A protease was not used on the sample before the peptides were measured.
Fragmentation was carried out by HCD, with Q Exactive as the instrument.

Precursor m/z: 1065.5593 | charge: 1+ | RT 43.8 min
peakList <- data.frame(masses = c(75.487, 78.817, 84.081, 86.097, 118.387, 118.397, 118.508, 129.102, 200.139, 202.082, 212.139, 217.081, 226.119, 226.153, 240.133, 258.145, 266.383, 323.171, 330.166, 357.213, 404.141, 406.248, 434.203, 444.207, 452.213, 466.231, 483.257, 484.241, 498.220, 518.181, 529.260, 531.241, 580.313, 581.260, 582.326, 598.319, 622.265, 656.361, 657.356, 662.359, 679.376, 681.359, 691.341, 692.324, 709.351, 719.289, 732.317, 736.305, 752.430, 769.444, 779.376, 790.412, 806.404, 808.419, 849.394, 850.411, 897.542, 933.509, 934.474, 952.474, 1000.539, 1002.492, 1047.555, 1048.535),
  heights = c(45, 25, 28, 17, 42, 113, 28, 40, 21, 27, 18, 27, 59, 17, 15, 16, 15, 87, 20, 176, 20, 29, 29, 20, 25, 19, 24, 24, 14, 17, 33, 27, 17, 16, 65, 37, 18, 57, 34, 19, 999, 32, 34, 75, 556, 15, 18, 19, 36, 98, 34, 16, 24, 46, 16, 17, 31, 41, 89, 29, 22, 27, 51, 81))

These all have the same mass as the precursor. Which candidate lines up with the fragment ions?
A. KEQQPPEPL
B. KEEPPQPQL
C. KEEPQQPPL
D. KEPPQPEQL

B, which is KEEPPQPQL.

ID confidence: confident
Peak annotations: y6 (679.376); b6 (709.351); y3 (357.213); internal-PPQ (323.171); parent-NH3 (1048.535); b6-NH3 (692.324); y5 (582.326); internal-PQ (226.119); parent-H2O (1047.555); y7 (808.419); b6-H2O (691.341); a6 (681.359); K-NH3 immonium (84.081); internal-EPPQ (452.213); b7 (806.404); b4 (484.241); b4-H2O (466.231); L/I immonium (86.097); b2 (258.145); y7-H2O (790.412)